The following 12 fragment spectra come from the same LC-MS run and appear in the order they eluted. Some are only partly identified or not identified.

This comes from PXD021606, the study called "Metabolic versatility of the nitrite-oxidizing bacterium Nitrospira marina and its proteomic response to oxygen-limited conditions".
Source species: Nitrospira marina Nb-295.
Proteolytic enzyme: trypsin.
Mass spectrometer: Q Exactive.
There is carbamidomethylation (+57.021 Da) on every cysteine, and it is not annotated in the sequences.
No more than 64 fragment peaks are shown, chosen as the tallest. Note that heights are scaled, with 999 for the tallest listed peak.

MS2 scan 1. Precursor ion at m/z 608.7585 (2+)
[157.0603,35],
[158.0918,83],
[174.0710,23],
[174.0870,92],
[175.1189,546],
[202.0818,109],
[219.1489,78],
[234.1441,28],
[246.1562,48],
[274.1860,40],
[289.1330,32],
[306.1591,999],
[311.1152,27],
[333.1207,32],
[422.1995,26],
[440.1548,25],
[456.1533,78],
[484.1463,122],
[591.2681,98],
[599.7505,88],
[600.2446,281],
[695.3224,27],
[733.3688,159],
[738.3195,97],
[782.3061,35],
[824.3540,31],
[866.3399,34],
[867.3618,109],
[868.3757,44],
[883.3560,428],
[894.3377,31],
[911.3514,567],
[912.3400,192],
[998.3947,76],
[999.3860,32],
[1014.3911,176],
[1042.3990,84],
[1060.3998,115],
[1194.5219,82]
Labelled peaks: 175.12: y(1), 306.16: y(2), 733.37: y(6), 202.08: b(2), 333.12: b(3), 484.15: b(4), 782.31: b(7), 911.35: b(8), 1042.40: b(9), 158.09: y(1)-NH3, 289.13: y(2)-NH3, 867.36: y(7)-NH3, 998.39: y(8)-NH3, 174.09: a(2), 456.15: a(4), 883.36: a(8), 1014.39: a(9), 599.75: parent-H2O^2, 600.24: parent-NH3^2
Proposed peptide: NSMEGLQEMR + a sodium ion in place of a proton (+21.982 Da) (site open) - 90%

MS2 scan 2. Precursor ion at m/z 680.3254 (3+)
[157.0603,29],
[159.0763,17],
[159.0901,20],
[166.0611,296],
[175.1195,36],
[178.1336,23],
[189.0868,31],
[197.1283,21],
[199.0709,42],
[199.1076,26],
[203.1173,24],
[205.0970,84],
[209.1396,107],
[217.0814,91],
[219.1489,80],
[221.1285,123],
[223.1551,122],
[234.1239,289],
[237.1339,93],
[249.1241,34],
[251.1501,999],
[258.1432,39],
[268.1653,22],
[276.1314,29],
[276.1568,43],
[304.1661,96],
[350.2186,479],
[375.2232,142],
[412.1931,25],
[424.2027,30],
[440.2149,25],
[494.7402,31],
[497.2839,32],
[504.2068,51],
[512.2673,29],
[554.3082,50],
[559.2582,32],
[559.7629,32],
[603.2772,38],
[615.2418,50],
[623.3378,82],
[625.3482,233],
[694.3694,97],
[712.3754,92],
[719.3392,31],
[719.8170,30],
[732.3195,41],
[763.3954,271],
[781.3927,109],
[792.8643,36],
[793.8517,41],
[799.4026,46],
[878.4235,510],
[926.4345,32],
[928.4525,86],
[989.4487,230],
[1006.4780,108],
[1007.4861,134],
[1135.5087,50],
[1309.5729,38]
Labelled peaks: 175.12: y(1), 304.17: y(2), 251.15: b(2), 350.22: b(3), 497.28: b(4), 554.31: b(5), 625.35: b(6), 712.38: b(7), 412.19: y(7)-H2O^2, 1309.57: y(11)-NH3, 694.37: b(7)-H2O, 223.16: a(2)
Proposed peptide: IHVFGASNEQNGM[Oxidation]FSVER as its M+1 isotope - 80%; alternatively IHVFGASNEQN[Deamidated]GM[Oxidation]FSVER - 5%
Source protein: Plastocyanin-like domain-containing protein (NITMOv2_4529, A0A0K2GIY6)

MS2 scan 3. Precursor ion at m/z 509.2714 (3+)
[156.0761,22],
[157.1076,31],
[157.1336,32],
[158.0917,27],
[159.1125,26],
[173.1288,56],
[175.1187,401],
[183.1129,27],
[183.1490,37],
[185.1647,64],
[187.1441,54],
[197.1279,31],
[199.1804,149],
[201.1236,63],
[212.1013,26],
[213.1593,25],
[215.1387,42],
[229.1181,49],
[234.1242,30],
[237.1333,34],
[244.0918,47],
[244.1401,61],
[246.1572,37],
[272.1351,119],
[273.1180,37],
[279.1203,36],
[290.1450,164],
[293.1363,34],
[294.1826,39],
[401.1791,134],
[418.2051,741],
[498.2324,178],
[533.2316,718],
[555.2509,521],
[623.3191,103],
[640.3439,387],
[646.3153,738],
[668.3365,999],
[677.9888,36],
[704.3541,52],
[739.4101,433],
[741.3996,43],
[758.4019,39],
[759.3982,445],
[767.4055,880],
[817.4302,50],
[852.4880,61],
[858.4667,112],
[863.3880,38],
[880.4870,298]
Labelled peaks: 175.12: y(1), 290.15: y(2), 418.21: y(3), 533.23: y(4), 646.32: y(5), 759.40: y(6), 858.47: y(7), 498.23: b(4), 555.25: b(5), 668.34: b(6), 767.41: b(7), 880.49: b(8), 157.11: y(1)-H2O, 158.09: y(1)-NH3, 272.14: y(2)-H2O, 273.12: y(2)-NH3, 401.18: y(3)-NH3, 237.13: b(2)-NH3, 640.34: a(6), 739.41: a(7), 852.49: a(8), 185.16: internal-IV-CO, 201.12: internal-ID-CO, 213.16: internal-IV, 229.12: internal-ID, 244.09: internal-DQ
Proposed peptide: RPEDGIVLIDQN[Deamidated]R - 99%
Precursor error: +1.8 ppm; Matched intensity: 88%; Order not shown by the fragments: R1-D4

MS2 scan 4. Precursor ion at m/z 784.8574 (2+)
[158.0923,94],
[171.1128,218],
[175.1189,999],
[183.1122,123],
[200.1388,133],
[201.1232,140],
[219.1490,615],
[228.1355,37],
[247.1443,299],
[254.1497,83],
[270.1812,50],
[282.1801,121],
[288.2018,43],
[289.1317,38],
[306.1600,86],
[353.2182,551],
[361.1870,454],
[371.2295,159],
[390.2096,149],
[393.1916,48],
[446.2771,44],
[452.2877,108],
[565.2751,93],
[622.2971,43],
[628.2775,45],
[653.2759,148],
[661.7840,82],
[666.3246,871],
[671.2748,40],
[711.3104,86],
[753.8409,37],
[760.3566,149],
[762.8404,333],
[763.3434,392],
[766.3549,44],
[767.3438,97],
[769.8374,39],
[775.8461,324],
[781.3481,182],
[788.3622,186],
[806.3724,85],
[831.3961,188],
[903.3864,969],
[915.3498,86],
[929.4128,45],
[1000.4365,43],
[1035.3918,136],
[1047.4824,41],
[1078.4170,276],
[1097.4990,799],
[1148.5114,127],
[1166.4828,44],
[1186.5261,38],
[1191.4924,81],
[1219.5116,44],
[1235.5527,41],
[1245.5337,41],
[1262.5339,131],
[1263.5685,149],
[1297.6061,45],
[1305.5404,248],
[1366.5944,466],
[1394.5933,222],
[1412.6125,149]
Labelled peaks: 175.12: y(1), 306.16: y(2), 393.19: y(3), 565.28: y(5), 666.32: y(6), 781.35: y(7), 661.78: y(11)^2, 247.14: b(2), 361.19: b(3), 788.36: b(6), 903.39: b(7), 1394.59: b(12), 158.09: y(1)-NH3, 289.13: y(2)-NH3, 763.34: y(7)-H2O, 915.35: y(8)-NH3, 1078.42: y(9)-NH3, 1191.49: y(10)-NH3, 1305.54: y(11)-NH3, 653.28: y(11)-NH3^2, 1245.53: b(11)-H2O, 219.15: a(2), 1366.59: a(12), 775.85: parent-H2O^2, 200.14: internal-NI-CO, 228.14: internal-NI
Proposed peptide: FVNIYEDTATSMR with a sodium ion in place of a proton (+21.982 Da) (unlocalised) - 90%

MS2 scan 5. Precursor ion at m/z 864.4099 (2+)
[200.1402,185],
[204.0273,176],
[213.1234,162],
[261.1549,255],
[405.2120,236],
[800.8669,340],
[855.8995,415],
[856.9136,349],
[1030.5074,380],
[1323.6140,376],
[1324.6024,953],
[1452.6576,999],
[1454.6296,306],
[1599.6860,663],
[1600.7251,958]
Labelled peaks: 261.15: y(2), 1323.61: y(11), 1452.66: y(12), 1599.69: y(13), 405.21: b(3), 855.90: parent-NH3^2
Proposed peptide: KFEMYNDTVLGFNK, carrying a sodium ion in place of a proton (+21.982 Da) at an undetermined site - 40%; alternatively another sequence or form - 60%

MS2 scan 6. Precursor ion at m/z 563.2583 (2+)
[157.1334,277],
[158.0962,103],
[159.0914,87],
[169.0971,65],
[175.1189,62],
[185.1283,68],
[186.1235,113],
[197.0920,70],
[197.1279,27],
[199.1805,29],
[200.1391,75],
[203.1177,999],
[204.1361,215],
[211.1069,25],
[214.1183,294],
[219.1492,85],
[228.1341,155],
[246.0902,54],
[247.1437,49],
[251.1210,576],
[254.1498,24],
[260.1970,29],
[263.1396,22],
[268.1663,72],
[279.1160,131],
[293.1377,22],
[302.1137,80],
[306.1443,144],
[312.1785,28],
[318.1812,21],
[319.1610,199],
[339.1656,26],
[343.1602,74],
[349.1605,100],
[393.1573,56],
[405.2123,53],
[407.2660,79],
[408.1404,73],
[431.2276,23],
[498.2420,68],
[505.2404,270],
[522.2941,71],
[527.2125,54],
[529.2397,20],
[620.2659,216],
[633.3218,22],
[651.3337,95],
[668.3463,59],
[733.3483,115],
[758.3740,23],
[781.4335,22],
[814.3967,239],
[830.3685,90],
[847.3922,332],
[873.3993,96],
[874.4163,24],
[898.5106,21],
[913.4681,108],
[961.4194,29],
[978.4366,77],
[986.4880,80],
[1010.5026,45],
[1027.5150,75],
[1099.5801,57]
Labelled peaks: 204.14: y(2), 319.16: y(3), 733.35: y(6), 505.24: b(4), 620.27: b(5), 186.12: y(2)-H2O, 159.09: imm. W
Proposed peptide: FM[Oxidation]PLDWDGK as its M+1 isotope - 55%; alternatively FMP[Oxidation]LDWDGK as its M+1 isotope - 45%
Source protein: Phosphoglucomutase (pgm, A0A0K2GD12)

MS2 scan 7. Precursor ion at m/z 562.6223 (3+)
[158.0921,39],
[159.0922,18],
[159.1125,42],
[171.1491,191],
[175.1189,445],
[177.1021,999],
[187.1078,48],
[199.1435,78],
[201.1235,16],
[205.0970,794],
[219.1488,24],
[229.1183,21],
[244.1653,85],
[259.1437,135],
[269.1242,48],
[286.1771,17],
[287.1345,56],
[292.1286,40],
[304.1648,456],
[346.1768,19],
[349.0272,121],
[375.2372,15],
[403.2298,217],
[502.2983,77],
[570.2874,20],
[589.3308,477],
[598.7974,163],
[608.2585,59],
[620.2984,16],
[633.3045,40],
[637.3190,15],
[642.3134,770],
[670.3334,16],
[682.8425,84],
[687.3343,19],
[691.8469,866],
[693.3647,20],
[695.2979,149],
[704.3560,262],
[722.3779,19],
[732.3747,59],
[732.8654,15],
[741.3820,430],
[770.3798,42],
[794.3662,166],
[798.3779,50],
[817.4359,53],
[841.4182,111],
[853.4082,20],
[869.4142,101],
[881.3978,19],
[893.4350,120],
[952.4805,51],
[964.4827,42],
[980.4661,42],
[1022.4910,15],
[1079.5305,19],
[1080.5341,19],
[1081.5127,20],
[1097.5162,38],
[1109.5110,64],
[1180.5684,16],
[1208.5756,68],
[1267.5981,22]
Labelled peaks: no assignments
Proposed peptide: no confident match

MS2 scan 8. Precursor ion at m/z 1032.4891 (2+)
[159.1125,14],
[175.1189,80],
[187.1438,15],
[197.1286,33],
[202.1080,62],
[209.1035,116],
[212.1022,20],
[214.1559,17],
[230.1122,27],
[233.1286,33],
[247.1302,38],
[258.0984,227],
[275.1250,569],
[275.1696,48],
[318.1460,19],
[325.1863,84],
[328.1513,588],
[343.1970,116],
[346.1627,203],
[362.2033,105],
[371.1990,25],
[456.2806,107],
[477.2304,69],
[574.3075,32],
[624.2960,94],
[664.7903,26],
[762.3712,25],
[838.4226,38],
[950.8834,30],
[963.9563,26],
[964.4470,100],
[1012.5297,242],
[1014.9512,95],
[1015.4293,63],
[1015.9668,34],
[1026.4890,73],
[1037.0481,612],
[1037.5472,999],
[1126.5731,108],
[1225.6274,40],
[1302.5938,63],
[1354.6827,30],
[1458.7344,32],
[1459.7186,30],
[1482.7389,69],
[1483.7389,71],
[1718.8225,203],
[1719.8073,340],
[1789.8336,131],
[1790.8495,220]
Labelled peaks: 275.17: y(3), 362.20: y(4), 477.23: y(5), 624.30: y(6), 838.42: y(8), 1026.49: y(10), 1302.59: y(12), 1718.82: y(16), 963.96: y(18)^2, 275.13: b(2), 346.16: b(3), 762.37: b(7), 1789.83: b(16), 328.15: b(3)-H2O, 247.13: a(2), 318.15: internal-PYG, 1790.85: b(16) M+1
Proposed peptide: HHAPYGVFEGMTIFDSGAK - 99%
Precursor error: +3.2 ppm; Matched intensity: 39%; Source protein: Nitrite oxidoreductase beta subunit (nxrB, U6BPQ4); Order not shown by the fragments: P4-V7, F8-E9, G10-M11, T12-I13, G17-K19

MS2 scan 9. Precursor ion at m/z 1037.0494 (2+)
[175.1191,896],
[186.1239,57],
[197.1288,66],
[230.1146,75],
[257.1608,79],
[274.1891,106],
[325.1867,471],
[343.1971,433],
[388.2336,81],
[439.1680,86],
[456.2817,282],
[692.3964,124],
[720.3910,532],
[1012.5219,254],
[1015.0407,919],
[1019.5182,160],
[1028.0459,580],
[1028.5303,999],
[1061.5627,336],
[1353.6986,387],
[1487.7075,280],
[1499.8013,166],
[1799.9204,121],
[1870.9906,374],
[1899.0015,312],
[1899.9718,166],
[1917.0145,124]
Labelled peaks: 175.12: y(1), 274.19: y(2), 388.23: y(3), 1012.52: y(9), 1353.70: y(12), 343.20: b(3), 456.28: b(4), 720.39: b(6), 1061.56: b(9), 1499.80: b(14), 1799.92: b(16), 1899.00: b(17), 257.16: y(2)-NH3, 1487.71: y(13)-NH3, 197.13: b(2)-H2O, 325.19: b(3)-H2O, 692.40: a(6), 1870.99: a(17), 1028.05: parent-H2O^2, 1028.53: parent-NH3^2, 230.11: internal-TQ
Proposed peptide: ITQLIEQVNPGGQVWNVR, carrying a sodium ion in place of a proton (+21.982 Da) at an undetermined site - 40%; alternatively another sequence or form - 60%

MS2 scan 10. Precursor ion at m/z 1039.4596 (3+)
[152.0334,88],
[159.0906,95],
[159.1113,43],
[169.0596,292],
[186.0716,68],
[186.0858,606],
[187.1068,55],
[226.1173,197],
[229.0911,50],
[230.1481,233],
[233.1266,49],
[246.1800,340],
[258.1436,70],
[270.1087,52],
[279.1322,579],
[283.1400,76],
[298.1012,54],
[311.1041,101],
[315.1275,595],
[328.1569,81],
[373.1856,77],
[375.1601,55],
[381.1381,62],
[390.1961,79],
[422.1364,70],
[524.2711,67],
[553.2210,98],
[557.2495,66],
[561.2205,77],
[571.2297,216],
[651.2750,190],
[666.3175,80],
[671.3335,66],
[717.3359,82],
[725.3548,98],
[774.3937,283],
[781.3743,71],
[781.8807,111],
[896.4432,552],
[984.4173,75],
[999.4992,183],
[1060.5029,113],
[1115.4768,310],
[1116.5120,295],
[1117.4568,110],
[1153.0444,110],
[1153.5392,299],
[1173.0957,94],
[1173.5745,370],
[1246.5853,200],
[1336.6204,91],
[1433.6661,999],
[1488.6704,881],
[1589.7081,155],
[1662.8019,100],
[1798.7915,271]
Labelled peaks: 246.18: y(2), 524.27: y(4), 671.33: y(5), 896.44: y(7), 1116.51: y(9), 1173.57: y(10), 1336.62: y(11), 1433.67: y(12), 717.34: y(12)^2, 781.37: y(13)^2, 1662.80: y(14), 1060.50: y(18)^2, 1153.54: y(19)^2, 1246.59: y(20)^2, 186.09: b(2), 315.13: b(3), 169.06: b(2)-NH3, 298.10: b(3)-NH3, 226.12: internal-PQ, 230.15: internal-TK, 311.10: internal-YM[Oxidation], 373.19: internal-PQF, 651.28: internal-PQFYD, 159.09: imm. W, 781.88: y(13)^2 M+1
Proposed peptide: GQEYM[Oxidation]WWNN[Deamidated]VETKPYGGYPQFYDVK - 50%; alternatively GQEYM[Oxidation]WWN[Deamidated]NVETKPYGGYPQFYDVK - 45%

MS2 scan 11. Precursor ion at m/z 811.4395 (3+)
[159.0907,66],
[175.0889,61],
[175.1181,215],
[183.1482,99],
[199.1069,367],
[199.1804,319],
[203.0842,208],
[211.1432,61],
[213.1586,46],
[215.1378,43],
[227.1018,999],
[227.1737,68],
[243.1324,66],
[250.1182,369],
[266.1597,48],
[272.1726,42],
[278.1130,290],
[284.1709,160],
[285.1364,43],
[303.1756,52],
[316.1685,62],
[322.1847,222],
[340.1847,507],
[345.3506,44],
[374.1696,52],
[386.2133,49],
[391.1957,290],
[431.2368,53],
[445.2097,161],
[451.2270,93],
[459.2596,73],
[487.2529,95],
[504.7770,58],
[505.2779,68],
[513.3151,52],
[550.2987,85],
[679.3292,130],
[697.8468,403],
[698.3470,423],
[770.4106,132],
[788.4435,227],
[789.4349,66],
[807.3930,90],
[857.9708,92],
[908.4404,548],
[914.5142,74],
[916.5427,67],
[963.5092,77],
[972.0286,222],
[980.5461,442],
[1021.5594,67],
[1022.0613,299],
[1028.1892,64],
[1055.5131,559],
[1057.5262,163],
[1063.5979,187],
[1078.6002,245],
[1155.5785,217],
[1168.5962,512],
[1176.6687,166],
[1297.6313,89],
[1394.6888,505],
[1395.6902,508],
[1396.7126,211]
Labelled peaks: 175.12: y(1), 272.17: y(2), 513.32: y(4), 770.41: y(6), 980.55: y(8), 857.97: y(15)^2, 914.51: y(16)^2, 972.03: y(17)^2, 1021.56: y(18)^2, 278.11: b(2), 391.20: b(3), 963.51: y(8)-NH3, 374.17: b(3)-NH3, 250.12: a(2)
Proposed peptide: NYLVDLGKTEAILPIQEQIPR + a sodium ion in place of a proton (+21.982 Da) (site open) - 90%
Source protein: Transcription termination/antitermination protein NusA (nusA, A0A0K2GIS2)

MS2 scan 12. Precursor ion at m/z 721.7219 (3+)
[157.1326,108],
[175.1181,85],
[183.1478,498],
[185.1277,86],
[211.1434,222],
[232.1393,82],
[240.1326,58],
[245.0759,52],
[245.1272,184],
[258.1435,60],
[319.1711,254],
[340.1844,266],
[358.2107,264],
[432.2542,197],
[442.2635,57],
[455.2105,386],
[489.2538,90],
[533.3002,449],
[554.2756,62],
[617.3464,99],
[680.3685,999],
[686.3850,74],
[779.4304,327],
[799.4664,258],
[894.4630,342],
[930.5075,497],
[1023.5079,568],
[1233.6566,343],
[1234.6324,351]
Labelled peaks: no assignments
Proposed peptide: no reliable match